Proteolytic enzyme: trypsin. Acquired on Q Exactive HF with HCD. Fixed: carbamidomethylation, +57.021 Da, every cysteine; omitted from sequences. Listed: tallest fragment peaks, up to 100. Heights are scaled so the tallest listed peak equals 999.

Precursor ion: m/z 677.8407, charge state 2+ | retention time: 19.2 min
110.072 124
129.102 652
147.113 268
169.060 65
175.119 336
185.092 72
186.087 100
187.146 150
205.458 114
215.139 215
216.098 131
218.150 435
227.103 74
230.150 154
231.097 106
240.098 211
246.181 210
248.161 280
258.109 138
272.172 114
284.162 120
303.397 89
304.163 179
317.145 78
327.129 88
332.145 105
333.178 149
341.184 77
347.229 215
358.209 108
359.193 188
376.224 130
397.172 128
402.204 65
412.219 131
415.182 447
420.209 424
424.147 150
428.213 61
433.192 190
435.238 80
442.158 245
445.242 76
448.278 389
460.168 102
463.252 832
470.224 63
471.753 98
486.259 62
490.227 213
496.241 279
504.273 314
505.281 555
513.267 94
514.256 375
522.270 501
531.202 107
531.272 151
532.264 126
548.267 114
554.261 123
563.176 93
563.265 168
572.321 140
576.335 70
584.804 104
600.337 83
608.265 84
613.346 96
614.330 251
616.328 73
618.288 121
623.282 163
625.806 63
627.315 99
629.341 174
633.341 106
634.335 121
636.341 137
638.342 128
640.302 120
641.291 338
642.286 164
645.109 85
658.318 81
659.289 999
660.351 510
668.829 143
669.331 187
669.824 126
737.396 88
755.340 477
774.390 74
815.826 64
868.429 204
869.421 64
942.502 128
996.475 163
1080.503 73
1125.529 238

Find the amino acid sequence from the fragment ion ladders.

Neutral precursor mass: 1353.667 Da, from m/z 677.8407 at charge 2+.

y fragments, read from the C-terminus, starting with one water and one proton (19.018):
y1 175.119: +156.101 = R
y2 304.163: +129.044 = E
y(n) 490.227: +186.064 = maybe W, or A + D, or E + G; order not shown
y(n) 618.288: +128.061 = Q
y(n) 755.340: +137.052 = H
y(n) 868.429: +113.089 = L/I
y(n) 1125.529: +257.100 = maybe A + W, or C(+57.02) + P, or E + Q; order not shown
Remainder from the last y ion to MH+: 229.15 = maybe K + T; order not shown

b series read N-terminus first; origin at a proton (1.007):
b2 230.150: +229.143 = maybe K + T; order not shown
b3 359.193: +129.043 = E
b5 600.337: +241.144 = maybe L/I + Q; order not shown
b6 737.396: +137.059 = H

Given the precursor mass, the b ion at 359.193 and the y ion at 868.429 break bonds that are 128.06 apart: Q

Partial sequence: {229.143}EQLHQ{186.064}ER. L stands for leucine or isoleucine, which have the same mass.

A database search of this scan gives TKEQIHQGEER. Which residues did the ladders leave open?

TK accounts for the 229.143 gap (calc. 229.143).
GE accounts for the 186.064 gap (calc. 186.064).
Calculated mass 1353.664 Da; observed 1353.667 Da.

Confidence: 99%
Identified fragments:
755.340	y(6)
175.119	y(1)
1125.529	y(9)
490.227	y(4)
868.429	y(7)
359.193	b(3)
669.331	prec-NH3 2+
304.163	y(2)
563.265	y(9) 2+
230.150	b(2)
668.829	prec-H2O 2+
110.072	H immonium
554.261	y(9)-H2O 2+
618.288	y(5)
627.315	y(10) 2+
737.396	b(6)
600.337	b(5)
341.184	b(3)-H2O
470.224	b(4)-NH3